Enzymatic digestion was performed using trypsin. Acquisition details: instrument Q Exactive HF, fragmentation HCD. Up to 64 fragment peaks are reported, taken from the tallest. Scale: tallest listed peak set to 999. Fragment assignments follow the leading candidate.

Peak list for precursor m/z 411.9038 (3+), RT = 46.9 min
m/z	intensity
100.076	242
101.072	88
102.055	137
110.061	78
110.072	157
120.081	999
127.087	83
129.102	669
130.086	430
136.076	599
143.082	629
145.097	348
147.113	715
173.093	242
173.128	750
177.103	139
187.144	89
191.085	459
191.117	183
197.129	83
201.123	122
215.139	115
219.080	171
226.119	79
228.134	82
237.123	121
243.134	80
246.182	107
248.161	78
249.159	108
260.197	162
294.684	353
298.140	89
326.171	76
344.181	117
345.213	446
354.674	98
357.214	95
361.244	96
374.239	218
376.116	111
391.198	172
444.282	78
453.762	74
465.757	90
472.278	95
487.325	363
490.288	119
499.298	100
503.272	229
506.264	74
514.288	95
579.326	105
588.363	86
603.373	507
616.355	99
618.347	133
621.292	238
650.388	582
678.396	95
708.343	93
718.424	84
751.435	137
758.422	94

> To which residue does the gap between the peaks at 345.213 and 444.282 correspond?
The residue matching the gap of 99.069 is valine (V), residue mass 99.068.

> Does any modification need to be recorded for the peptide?
None to report.

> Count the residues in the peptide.
12 residues long.

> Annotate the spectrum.
147.113 -> y1, 248.161 -> y2, 345.213 -> y3, 444.282 -> y4, 618.347 -> y6, 143.082 -> b2, 503.272 -> b5, 616.355 -> b6, 129.102 -> y1-18, 130.086 -> y1-17, 514.288 -> y5-17, 357.214 -> y7-18^2, 243.134 -> b5-18^2, 588.363 -> a6, 120.081 -> imm F

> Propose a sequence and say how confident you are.
AARFGISSVPTK
P(correct): 99%

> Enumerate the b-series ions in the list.
b2, b5 and b6.

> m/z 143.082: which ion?
m/z 143.082, ion b2, the first 2 residues (AA), charge 1+.

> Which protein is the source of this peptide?
SAP domain-containing ribonucleoprotein (Sarnp, Q9D1J3), residues 124 to 135.